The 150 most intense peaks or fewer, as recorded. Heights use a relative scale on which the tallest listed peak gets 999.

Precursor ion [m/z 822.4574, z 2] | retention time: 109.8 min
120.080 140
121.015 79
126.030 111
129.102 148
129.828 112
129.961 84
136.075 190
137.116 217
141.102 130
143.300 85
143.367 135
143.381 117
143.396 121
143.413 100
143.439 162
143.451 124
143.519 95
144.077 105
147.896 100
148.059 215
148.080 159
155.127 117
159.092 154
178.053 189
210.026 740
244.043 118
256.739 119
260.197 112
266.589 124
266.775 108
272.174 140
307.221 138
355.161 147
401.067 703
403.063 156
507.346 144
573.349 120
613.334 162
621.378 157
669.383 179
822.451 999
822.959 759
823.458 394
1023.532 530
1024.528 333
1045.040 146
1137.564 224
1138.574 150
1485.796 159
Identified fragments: 137.116 = y1-H2O, 155.127 = y1, 159.092 = immonium W, 307.221 = b3, 355.161 = internal PEQ, 507.346 = b5, 621.378 = b6, 669.383 = y5, 822.451 = prec++, 822.959 = prec++ isotope, 823.458 = prec++ 2nd isotope, 1023.532 = y8, 1024.528 = y8 isotope, 1137.564 = y9, 1138.574 = y9 isotope
Best match: K[Label:13C(6)15N(2)]GISLNPEQWSQLK[Label:13C(6)15N(2)]
Match confidence: moderate, 75%

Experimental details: The sample is from Homo sapiens. Sample conditions: strain: HEK293T; material: cells; extract: FLAG pull-down of PP7-tagged RNA. Enzyme used for proteolysis: trypsin. Instrument: Orbitrap Fusion, HCD.